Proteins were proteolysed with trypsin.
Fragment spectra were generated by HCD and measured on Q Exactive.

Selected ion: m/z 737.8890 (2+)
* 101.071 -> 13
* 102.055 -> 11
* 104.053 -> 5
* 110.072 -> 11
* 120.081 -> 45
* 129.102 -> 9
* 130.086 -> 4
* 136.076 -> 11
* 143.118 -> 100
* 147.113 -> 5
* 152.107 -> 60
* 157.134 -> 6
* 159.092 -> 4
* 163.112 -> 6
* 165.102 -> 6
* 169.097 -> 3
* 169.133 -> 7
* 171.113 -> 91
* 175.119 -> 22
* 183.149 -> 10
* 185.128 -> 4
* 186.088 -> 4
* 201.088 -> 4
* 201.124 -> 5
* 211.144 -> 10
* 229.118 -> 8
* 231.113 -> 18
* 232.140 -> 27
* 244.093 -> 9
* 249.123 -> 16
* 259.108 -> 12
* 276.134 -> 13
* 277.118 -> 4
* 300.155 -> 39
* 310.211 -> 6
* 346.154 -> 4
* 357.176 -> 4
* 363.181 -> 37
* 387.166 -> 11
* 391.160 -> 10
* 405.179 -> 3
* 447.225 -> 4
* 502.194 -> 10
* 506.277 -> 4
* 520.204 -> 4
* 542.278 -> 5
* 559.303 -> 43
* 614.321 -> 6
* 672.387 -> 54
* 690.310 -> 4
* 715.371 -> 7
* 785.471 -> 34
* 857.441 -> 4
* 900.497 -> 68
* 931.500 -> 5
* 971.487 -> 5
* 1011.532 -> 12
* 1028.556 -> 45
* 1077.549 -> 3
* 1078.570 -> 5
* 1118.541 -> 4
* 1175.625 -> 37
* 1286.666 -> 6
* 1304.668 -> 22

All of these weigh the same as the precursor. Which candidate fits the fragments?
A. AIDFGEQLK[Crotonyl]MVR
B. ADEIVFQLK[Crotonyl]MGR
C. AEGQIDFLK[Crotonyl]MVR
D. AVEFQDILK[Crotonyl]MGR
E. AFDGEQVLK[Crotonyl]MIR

D, i.e. AVEFQDILK[Crotonyl]MGR.

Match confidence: confident, 99%
Peak identities: 101.071 Q immonium, 102.055 E immonium, 104.053 M immonium, 120.081 F immonium, 143.118 a2, 171.113 b2, 175.119 y1, 201.124 internal VE-CO, 229.118 internal VE, 232.140 y2, 244.093 internal QD, 249.123 internal EF-CO, 259.108 internal EF-H2O, 276.134 internal FQ, 277.118 internal EF, 300.155 b3, 310.211 internal LK[Crotonyl], 346.154 y3-NH3, 357.176 internal QDI, 363.181 y3, 387.166 internal EFQ-H2O, 391.160 internal FQD, 405.179 internal EFQ, 447.225 b4, 520.204 internal EFQD, 542.278 y4-NH3, 559.303 y4, 672.387 y5, 690.310 b6, 785.471 y6, 900.497 y7, 1011.532 y8-NH3, 1028.556 y8, 1175.625 y9, 1286.666 y10-H2O, 1304.668 y10